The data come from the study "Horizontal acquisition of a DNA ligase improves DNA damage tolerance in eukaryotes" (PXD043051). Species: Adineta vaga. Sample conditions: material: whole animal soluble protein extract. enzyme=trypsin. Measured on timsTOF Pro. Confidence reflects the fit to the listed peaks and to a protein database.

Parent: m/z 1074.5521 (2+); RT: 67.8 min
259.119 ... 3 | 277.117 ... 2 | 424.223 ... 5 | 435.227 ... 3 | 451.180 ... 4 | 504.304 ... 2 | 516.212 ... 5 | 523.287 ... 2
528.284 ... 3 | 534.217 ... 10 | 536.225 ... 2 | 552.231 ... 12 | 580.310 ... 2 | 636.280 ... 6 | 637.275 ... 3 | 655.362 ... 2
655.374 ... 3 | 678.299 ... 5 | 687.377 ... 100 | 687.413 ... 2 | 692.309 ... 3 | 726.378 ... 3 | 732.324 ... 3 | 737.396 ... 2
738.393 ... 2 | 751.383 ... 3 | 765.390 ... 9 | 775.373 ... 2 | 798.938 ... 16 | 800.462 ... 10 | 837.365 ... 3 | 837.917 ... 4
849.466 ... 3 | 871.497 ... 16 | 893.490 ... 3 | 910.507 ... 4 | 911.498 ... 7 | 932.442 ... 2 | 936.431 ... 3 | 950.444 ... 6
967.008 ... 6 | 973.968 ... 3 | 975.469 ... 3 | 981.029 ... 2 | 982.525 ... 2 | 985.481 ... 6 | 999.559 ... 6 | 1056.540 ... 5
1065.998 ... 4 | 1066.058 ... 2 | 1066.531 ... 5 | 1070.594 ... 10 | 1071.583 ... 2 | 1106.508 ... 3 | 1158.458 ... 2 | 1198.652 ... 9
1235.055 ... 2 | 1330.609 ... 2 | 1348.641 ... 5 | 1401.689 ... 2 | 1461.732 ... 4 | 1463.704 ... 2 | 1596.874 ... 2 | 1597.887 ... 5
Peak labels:
y7	687.38
y8 +I	800.46
y9 +A	871.50
y10 +Q	999.56
y11 +A	1070.59
y12 +Q	1198.65
y16	1596.87
y16++	798.94
y17++ +T	849.47
b4	451.18
b5 +T	552.23
b8 +PTS	837.37
b9 +I	950.44
b13	1348.64
b14 +I	1461.73
y10-NH3	982.53
b5-H2O	534.22
b7-H2O	732.32
b9-H2O	932.44
b13-H2O	1330.61
internal-EF	277.12
Top hit: SEFSTPTSIQAQAIPSALSGR 90%
Elemental formula: C92H150N26O33
Matched intensity: 60%
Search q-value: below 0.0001
Source protein: RNA helicase (XAT740_LOCUS44919, A0A815YV78)
Location: 255-275